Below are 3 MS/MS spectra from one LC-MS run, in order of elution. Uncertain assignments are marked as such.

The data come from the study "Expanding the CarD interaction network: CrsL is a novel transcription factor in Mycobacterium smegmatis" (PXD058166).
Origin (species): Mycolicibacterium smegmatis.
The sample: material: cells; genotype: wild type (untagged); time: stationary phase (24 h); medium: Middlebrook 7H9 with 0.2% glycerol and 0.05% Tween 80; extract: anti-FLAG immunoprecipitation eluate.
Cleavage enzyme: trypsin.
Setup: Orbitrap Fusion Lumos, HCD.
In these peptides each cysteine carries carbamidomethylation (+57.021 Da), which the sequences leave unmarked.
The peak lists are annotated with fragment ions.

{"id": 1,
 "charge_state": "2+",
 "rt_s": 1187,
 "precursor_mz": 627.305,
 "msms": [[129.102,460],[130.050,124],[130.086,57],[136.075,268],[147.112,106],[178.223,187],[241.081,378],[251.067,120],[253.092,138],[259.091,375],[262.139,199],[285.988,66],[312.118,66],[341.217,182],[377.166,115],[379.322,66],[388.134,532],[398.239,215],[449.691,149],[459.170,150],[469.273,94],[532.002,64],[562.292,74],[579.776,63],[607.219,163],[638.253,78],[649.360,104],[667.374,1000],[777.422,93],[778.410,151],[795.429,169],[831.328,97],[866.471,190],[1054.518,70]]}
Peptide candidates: unidentified
Measured neutral mass: 1252.595 Da

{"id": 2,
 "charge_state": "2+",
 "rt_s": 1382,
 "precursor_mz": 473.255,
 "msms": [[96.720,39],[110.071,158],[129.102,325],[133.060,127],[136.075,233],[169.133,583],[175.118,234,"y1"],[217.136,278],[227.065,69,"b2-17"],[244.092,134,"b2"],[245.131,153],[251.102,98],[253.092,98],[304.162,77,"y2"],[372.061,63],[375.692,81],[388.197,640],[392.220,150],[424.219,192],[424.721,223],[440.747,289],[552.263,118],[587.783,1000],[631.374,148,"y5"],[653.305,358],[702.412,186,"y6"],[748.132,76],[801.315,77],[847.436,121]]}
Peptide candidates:
1) DQATLIER 85%
Mods: none | Formula: C39H68N12O15 | Measured neutral mass: 944.495 Da | Order not fixed by the main ion series: D1-Q2, T4-I6

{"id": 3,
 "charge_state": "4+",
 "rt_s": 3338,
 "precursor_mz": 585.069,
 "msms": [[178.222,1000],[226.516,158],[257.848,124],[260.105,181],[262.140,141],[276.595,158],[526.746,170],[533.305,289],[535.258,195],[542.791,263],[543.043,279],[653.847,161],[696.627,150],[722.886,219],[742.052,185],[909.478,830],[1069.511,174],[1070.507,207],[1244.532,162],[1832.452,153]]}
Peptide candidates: unknown
Measured neutral mass: 2336.247 Da